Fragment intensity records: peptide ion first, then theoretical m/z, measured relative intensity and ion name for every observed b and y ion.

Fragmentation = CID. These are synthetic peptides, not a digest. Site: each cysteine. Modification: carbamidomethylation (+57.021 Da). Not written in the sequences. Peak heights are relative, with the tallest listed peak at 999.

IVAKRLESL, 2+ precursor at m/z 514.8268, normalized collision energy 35
213.160/136 b2
219.134/45 y2
284.197/29 b3
309.184/3 y5(2+)
341.242/6 b6(2+)
348.177/11 y3
373.232/27 y6(2+)
405.763/135 b7(2+)
408.751/473 y7(2+)
412.292/10 b4
449.279/999 b8(2+)
458.285/772 y8(2+)
461.261/14 y4
568.393/28 b5
617.362/100 y5
681.477/32 b6
745.457/105 y6
810.520/68 b7
816.494/680 y7
897.552/18 b8
915.562/38 y8

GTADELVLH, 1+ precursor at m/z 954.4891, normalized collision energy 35
269.161/81 y2
345.140/64 b4
368.229/220 y3
474.183/48 b5
481.313/113 y4
587.267/269 b6
610.356/389 y5
686.336/799 b7
725.383/141 y6
796.420/145 y7
799.420/999 b8
897.468/12 y8

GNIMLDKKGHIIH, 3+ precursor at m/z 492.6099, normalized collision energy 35
156.077/93 y1
172.072/104 b2
260.156/18 y4(2+)
269.161/29 y2
285.156/77 b3
288.666/52 y5(2+)
352.714/33 y6(2+)
382.245/21 y3
416.196/22 b4
416.761/371 y7(2+)
450.752/5 b8(2+)
474.275/129 y8(2+)
479.263/11 b9(2+)
519.304/30 y4
529.280/37 b5
530.817/248 y9(2+)
547.792/23 b10(2+)
576.325/66 y5
596.337/999 y10(2+)
604.334/18 b11(2+)
644.307/70 b6
652.879/454 y11(2+)
660.876/450 b12(2+)
704.420/28 y6
772.402/7 b7
832.515/10 y7
900.497/15 b8
947.542/4 y8
957.519/3 b9
1060.626/2 y9
1094.578/1 b10
1191.667/1 y10

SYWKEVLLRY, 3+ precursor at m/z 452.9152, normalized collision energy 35
182.081/14 y1
226.137/9 y3(2+)
251.103/95 b2
282.679/41 y4(2+)
283.142/14 b4(2+)
332.213/12 y5(2+)
338.182/27 y2
347.663/6 b5(2+)
397.198/79 b6(2+)
437.182/15 b3
451.266/1 y3
453.740/1 b7(2+)
460.782/18 y7(2+)
510.282/9 b8(2+)
553.821/999 y8(2+)
564.350/127 y4
565.277/45 b4
588.332/24 b9(2+)
635.353/26 y9(2+)
663.419/10 y5
694.320/21 b5
792.461/10 y6
793.388/63 b6
906.472/4 b7
920.556/1 y7

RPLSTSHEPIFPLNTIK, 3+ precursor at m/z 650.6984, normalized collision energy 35
238.147/2 y4(2+)
254.161/8 b2
260.197/25 y2
278.166/2 b5(2+)
294.689/6 y5(2+)
321.682/5 b6(2+)
343.216/22 y6(2+)
361.245/18 y3
367.245/35 b3
390.212/295 b7(2+)
416.750/42 y7(2+)
454.733/999 b8(2+)
473.292/47 y8(2+)
475.287/45 y4
503.259/186 b9(2+)
521.818/450 y9(2+)
555.325/104 b5
559.801/359 b10(2+)
586.340/250 y10(2+)
588.372/76 y5
633.336/600 b11(2+)
642.357/426 b6
654.869/2 y11(2+)
681.862/56 b12(2+)
685.424/345 y6
698.385/99 y12(2+)
738.404/107 b13(2+)
748.909/48 y13(2+)
779.416/234 b7
792.425/34 y14(2+)
795.425/94 b14(2+)
832.493/419 y7
845.949/123 b15(2+)
897.493/43 y16(2+)
902.491/108 b16(2+)
908.458/582 b8
945.577/61 y8
1005.511/7 b9
1042.630/708 y9
1118.595/23 b10
1171.672/45 y10
1265.664/6 b11

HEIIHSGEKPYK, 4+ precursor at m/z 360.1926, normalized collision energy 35
134.058/1 b2(2+)
147.113/130 y1
179.113/5 y4(3+)
190.600/4 b3(2+)
204.118/652 y3(2+)
222.127/27 y5(3+)
241.134/13 y6(3+)
247.142/25 b4(2+)
267.109/193 b2
268.166/80 y4(2+)
270.145/15 y7(3+)
301.815/199 b8(3+)
310.176/322 y2
315.672/844 b5(2+)
315.831/844 y8(3+)
332.687/526 y5(2+)
353.526/135 y9(3+)
359.188/2 b6(2+)
376.865/86 b10(3+)
380.193/337 b3
387.698/127 b7(2+)
391.221/87 y10(3+)
404.714/999 y7(2+)
407.229/913 y3
431.219/233 b11(3+)
434.235/73 y11(3+)
452.220/431 b8(2+)
473.243/281 y8(2+)
493.277/491 b4
516.267/252 b9(2+)
529.785/64 y9(2+)
535.324/49 y4
564.793/10 b10(2+)
586.327/4 y10(2+)
630.336/39 b5
646.325/12 b11(2+)
650.848/1 y11(2+)
664.366/27 y5
717.368/6 b6
721.388/18 y6
774.389/7 b7
808.420/17 y7
903.432/18 b8

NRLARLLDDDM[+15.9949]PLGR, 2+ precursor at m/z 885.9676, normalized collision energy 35
271.151/10 b2
345.224/20 y3
384.235/48 b3
410.187/49 y7(2+)
419.275/4 b7(2+)
442.277/95 y4
455.272/17 b4
524.242/41 y9(2+)
534.301/48 b9(2+)
589.313/541 y5
611.374/93 b5
665.333/139 b11(2+)
694.354/58 y12(2+)
704.340/725 y6
724.458/49 b6
770.401/239 b13(2+)
798.912/235 b14(2+)
819.367/786 y7
828.946/155 y14(2+)
837.542/112 b7
934.393/90 y8
952.569/999 b8
1067.596/585 b9
1160.562/20 y10
1182.623/327 b10
1596.816/93 b14